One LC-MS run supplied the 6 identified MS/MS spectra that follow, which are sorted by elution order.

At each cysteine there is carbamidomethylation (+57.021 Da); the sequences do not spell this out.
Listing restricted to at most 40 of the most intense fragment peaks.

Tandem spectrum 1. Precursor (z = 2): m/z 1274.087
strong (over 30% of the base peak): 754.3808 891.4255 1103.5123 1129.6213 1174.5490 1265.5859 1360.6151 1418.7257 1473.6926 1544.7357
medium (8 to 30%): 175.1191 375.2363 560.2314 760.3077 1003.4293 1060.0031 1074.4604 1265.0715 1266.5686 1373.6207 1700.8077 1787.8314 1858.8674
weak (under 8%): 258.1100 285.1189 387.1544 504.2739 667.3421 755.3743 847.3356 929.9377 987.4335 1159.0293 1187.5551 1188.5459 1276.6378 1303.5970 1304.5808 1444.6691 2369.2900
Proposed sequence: GSSAQEEASGVALGEAPDHSYESLR (secure, 99%)
Bond coverage: 16 of 24
Order not fixed by the main ion series: G1-E6, G10-V11, P17-D18, S23-L24
Peak assignments: 175.1191 is y1; 258.1100 is internal-QE; 285.1189 is b4-H2O; 375.2363 is y3; 387.1544 is internal-QEE; 504.2739 is y4; 560.2314 is b6; 667.3421 is y5; 754.3808 is y6; 760.3077 is b8; 847.3356 is b9; 891.4255 is y7; 929.9377 is y18++; 1003.4293 is b11; 1074.4604 is b12; 1103.5123 is y9; 1174.5490 is y10; 1187.5551 is b13; 1265.0715 is prec-H2O++; 1265.5859 is prec-NH3++; 1303.5970 is y11; 1360.6151 is y12; 1373.6207 is b15; 1444.6691 is b16; 1473.6926 is y13; 1544.7357 is y14; 1700.8077 is y16; 1787.8314 is y17; 1858.8674 is y18

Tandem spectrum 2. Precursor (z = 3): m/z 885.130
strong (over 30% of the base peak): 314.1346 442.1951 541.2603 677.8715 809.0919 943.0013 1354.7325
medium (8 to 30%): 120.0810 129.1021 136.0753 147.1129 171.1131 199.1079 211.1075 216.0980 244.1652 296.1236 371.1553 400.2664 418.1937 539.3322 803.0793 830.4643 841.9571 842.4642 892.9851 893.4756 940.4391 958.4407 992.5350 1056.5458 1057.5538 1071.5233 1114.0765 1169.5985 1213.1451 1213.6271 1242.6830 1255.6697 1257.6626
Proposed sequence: [Acetyl]-SVPTDGAVTTSQIPASEQETLVRPK (probable, 90%)
Bond coverage: 10 of 24
Order not fixed by the main ion series: S1-V2, P3-T4, D5-A7, S11-I13, A15-V22
Peak assignments: 129.1021 is y1-H2O; 147.1129 is y1; 171.1131 is internal-AV; 199.1079 is internal-PT; 211.1075 is b2-H2O; 216.0980 is internal-SQ; 244.1652 is y2; 296.1236 is internal-PTD-H2O; 314.1346 is internal-PTD; 371.1553 is internal-PTDG; 400.2664 is y3; 418.1937 is internal-TTSQ; 442.1951 is internal-PTDGA; 541.2603 is internal-PTDGAV; 677.8715 is y12++; 809.0919 is y23+++; 841.9571 is y15++; 842.4642 is y15++ isotope; 943.0013 is y17++; 992.5350 is y18++; 1114.0765 is y21++; 1169.5985 is y10-NH3; 1213.1451 is y23++; 1257.6626 is y11; 1354.7325 is y12

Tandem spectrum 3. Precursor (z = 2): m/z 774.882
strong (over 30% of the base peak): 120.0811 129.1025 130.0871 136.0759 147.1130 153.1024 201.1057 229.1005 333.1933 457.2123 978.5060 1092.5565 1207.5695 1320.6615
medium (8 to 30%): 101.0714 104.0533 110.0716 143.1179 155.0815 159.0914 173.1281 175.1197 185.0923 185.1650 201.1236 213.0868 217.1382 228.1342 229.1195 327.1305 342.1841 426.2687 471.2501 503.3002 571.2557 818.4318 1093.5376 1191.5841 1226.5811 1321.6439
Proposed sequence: PMIDNPSYQGIWK (secure, 99%)
Bond coverage: 7 of 12
Order not fixed by the main ion series: P1-M2, P6-Q9, G10-I11
Peak assignments: 101.0714 is immonium Q; 104.0533 is immonium M; 129.1025 is y1-H2O; 130.0871 is y1-NH3; 136.0759 is immonium Y; 147.1130 is y1; 159.0914 is immonium W; 185.0923 is internal-PS; 201.1057 is a2; 201.1236 is internal-ID-CO; 229.1005 is b2; 229.1195 is internal-ID; 327.1305 is internal-DNP; 333.1933 is y2; 342.1841 is b3; 457.2123 is b4; 503.3002 is y4; 571.2557 is b5; 978.5060 is y8; 1092.5565 is y9; 1207.5695 is y10; 1320.6615 is y11

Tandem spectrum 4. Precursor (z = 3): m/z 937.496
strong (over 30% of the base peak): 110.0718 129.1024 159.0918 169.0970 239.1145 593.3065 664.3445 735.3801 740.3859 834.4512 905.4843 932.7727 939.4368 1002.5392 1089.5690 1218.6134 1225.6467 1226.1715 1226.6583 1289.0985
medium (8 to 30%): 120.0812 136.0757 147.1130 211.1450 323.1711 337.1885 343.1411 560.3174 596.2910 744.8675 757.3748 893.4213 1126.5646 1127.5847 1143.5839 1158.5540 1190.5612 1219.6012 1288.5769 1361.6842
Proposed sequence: SSWPGYVRPLPPAAIESPAVAAPAYSR (probable, 90%)
Bond coverage: 10 of 26
Order not fixed by the main ion series: S1-L10, P11-A14, P23-R27
Peak assignments: 136.0757 is immonium Y; 159.0918 is immonium W; 169.0970 is internal-PA; 211.1450 is internal-PL; 337.1885 is internal-PPAA; 343.1411 is b3-H2O; 593.3065 is y5; 664.3445 is y6; 735.3801 is y7; 740.3859 is b14++; 834.4512 is y8; 905.4843 is y9; 1002.5392 is y10; 1089.5690 is y11; 1126.5646 is b10-NH3; 1143.5839 is b10; 1218.6134 is y12

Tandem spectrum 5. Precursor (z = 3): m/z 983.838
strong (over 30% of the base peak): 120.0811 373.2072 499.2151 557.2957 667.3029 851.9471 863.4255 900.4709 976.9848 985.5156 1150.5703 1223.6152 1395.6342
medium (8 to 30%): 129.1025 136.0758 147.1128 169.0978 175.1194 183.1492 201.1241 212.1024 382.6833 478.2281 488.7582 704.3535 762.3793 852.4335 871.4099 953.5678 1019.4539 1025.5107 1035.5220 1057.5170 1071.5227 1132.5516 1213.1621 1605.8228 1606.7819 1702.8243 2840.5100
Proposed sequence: PNTGEPAPVLSSPPPADVSTFLAFPSPEK (probable, 90%)
Bond coverage: 12 of 28
Order not fixed by the main ion series: P1-N2, T3-E5, P6-A7, P8-V9, L10-S12, P15-V18, S19-A23, P25-S26, P27-E28
Peak assignments: 120.0811 is immonium F; 129.1025 is y1-H2O; 147.1128 is y1; 169.0978 is internal-PA; 201.1241 is internal-LS; 212.1024 is b2; 373.2072 is y3; 478.2281 is internal-PPPAD; 499.2151 is b5; 557.2957 is y5; 667.3029 is b7; 704.3535 is y6; 851.9471 is y16++; 863.4255 is b9; 900.4709 is y17++; 1035.5220 is y20-NH3++; 1132.5516 is b12-H2O; 1150.5703 is b12; 1223.6152 is y11; 1605.8228 is y15

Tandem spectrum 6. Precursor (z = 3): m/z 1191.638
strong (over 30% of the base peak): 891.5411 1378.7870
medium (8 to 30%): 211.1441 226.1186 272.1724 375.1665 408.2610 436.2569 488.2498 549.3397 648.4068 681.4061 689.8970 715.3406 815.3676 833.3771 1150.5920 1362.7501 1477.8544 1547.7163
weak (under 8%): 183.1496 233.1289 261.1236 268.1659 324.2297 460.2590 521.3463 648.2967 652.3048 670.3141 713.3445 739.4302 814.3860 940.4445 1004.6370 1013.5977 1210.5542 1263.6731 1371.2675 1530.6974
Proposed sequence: GQPSATGAYPATGPYGAPAGPLIVPYNLPLPGGVVPR (probable, 90%)
Bond coverage: 8 of 36
Order not fixed by the main ion series: G1-A8, P10-A17, P18-I23, P25-L28, P29-L30, P31-V35, P36-R37
Peak assignments: 183.1496 is internal-PL-CO; 211.1441 is internal-PL; 226.1186 is internal-QP; 233.1289 is internal-YP-CO; 261.1236 is internal-YP; 268.1659 is internal-GPL; 272.1724 is y2; 324.2297 is internal-PLI; 375.1665 is internal-PYN; 436.2569 is internal-PAGPL; 488.2498 is internal-PYNL; 549.3397 is internal-PAGPLI; 652.3048 is b8-H2O; 670.3141 is b8; 681.4061 is y7; 689.8970 is y13++; 739.4302 is y14++; 815.3676 is b9-H2O; 833.3771 is b9; 891.5411 is y9; 1013.5977 is y20++; 1378.7870 is y13; 1477.8544 is y14; 1530.6974 is b17-NH3; 1547.7163 is b17

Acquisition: Sample from Homo sapiens. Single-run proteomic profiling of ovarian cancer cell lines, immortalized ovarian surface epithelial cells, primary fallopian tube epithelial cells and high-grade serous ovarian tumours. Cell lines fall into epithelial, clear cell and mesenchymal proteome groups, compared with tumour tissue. Experimental condition: material: cell line; strain: OVISE. MS/MS fragmentation: HCD.